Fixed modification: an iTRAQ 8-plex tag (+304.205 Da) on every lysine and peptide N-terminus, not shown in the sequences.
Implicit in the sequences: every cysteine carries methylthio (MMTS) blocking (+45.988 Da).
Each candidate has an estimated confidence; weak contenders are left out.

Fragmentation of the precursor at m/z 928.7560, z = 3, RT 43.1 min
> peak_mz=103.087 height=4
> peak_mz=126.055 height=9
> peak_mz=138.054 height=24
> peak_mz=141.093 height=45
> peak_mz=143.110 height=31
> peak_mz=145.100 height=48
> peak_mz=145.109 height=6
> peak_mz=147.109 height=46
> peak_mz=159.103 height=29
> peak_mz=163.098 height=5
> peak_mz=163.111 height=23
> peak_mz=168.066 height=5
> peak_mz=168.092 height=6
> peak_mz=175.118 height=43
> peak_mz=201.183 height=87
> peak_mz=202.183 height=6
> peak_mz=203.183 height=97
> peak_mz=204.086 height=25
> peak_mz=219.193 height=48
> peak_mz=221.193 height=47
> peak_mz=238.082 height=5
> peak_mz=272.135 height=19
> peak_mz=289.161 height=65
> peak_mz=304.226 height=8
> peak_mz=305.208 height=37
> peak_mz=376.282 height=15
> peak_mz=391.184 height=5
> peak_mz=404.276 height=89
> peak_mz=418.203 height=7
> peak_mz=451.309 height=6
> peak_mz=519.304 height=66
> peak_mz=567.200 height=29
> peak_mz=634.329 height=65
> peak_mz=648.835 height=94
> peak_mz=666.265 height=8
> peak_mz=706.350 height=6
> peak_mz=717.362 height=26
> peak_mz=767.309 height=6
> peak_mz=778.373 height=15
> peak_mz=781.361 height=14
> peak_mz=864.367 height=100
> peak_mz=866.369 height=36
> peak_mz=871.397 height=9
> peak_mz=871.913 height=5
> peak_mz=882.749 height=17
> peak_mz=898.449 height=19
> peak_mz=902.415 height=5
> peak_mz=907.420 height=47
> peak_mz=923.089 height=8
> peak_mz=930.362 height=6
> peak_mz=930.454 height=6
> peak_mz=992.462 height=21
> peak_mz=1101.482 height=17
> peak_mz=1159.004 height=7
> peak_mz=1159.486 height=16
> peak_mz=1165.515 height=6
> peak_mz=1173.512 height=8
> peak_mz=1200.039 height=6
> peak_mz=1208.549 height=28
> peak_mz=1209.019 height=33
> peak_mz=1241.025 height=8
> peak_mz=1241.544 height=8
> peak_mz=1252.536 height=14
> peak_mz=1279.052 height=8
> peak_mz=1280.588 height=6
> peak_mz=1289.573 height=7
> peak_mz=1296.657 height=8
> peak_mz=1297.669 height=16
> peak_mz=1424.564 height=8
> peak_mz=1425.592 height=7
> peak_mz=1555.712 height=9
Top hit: VDDM(ox)CIGEGSDKPTVCENR (almost certain, 99%)
Mods: oxidation on M4 | Precursor error: -2.0 ppm | Cleavages seen: 16 of 18 | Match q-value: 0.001 | Taxon: Trichinella pseudospiralis | Observed mass: 2783.246 Da | Order not fixed by the main ion series: G7-E8, G9-S10
Assigned peaks: {"175.118": "y1", "272.135": "y2-17", "289.161": "y2", "376.282": "a1", "404.276": "b1", "418.203": "y3", "519.304": "b2", "567.200": "y4", "634.329": "b3", "648.835": "y8^2", "666.265": "y5", "706.350": "y9^2", "717.362": "b4-64", "767.309": "y6", "778.373": "y11^2", "781.361": "b4", "864.367": "y7", "871.397": "y13^2", "907.420": "precursor-64^3", "923.089": "precursor-17^3", "930.362": "b5", "1165.515": "b8-64", "1296.657": "y8", "1555.712": "y11"}

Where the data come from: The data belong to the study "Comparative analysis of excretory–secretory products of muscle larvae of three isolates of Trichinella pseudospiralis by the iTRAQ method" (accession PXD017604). The sample comes from Trichinella pseudospiralis. Sample conditions: material: excretory-secretory products of muscle larvae; time: muscle larva stage; isolates mixed: USA, Australia, Russia (2 channels each). Digestion: trypsin. Source instrument: Q Exactive.